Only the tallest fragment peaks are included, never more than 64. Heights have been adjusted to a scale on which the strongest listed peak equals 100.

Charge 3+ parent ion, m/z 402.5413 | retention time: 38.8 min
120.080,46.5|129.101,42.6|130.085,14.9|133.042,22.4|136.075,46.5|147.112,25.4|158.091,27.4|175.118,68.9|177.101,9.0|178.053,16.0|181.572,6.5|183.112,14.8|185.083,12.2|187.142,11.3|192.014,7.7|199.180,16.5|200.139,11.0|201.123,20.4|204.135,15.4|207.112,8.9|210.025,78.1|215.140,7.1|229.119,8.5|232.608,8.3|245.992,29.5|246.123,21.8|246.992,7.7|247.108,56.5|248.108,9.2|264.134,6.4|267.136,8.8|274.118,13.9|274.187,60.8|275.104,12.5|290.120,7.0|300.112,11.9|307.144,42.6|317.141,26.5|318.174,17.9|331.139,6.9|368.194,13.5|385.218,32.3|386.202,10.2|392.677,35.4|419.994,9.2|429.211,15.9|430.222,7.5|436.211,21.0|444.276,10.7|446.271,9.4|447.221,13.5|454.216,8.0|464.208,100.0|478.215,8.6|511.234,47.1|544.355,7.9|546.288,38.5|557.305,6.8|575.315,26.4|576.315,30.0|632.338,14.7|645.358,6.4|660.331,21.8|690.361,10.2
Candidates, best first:
1. C(cam)RFPVVENGK | 0.99
Modified residues: carbamidomethylation on C1
Elemental formula: C52H84N16O15S
Monoisotopic mass: 1204.6023 Da
Protein: Membrane cofactor protein (CD46, P15529)
Residues: 228-237
Organism: Homo sapiens
Residues whose order the peaks leave open: C1-R2
Peak annotations:
  464.21 b3+
  120.08 immonium F
  129.10 y1-H2O+
  546.29 y5+
  317.14 b2+
  147.11 y1+
  133.04 a1+
  660.33 b5+
  436.21 a3+
  318.17 y3+
  429.21 y4-H2O+
  204.14 y2+
  130.09 y1-NH3+
  632.34 a5+
  447.22 y4+
  300.11 b2-NH3+
  232.61 b3++
  645.36 y6+

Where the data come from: Sample origin: Homo sapiens. Protease: trypsin. Measured on Orbitrap Eclipse (HCD).